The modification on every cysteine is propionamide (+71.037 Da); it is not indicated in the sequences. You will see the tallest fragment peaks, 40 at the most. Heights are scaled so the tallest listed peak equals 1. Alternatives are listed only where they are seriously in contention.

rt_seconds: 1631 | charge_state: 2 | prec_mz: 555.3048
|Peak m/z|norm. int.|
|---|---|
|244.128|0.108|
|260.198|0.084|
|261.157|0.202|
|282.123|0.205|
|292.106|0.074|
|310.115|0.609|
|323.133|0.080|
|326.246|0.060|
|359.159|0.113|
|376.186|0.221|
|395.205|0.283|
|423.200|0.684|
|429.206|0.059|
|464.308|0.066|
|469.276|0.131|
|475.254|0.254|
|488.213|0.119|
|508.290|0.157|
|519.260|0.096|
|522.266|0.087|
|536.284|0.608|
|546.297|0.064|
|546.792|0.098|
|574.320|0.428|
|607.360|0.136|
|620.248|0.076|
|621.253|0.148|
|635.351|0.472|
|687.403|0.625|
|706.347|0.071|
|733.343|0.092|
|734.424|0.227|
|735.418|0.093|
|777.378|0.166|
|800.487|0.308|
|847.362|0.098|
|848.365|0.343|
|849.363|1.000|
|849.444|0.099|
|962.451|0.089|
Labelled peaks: 261.157: y2 +NK | 376.186: y3 +D | 475.254: y4 +V | 574.320: y5 +V | 687.403: y6 +I | 800.487: y7 +I | 469.276: y8(2+) +H | 310.115: b3 +N[Deamidated]GH | 423.200: b4 +I | 536.284: b5 +I | 635.351: b6 +V | 734.424: b7 +V | 849.444: b8 +D | 244.128: y2-NH3 | 359.159: y3-NH3 | 292.106: b3-H2O | 519.260: b5-NH3 | 282.123: a3 | 395.205: a4 | 508.290: a5 | 607.360: a6 | 546.297: precursor-H2O(2+) | 546.792: precursor-NH3(2+) | 326.246: internal-IIV
Candidate peptides: {"N[Deamidated]GHIIVVDNK": "probable, 95%"}
Chemical formula: C48H80N14O16
Matched intensity: 70%
Observed mass: 1108.595 Da

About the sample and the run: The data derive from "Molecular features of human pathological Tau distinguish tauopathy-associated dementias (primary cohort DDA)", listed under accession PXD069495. Organism: Homo sapiens. Sample conditions: material: cerebral cortex; clinical group: chronic traumatic encephalopathy; extract: sarkosyl-insoluble fraction. Protein cleavage by trypsin. Instrument: timsTOF Pro.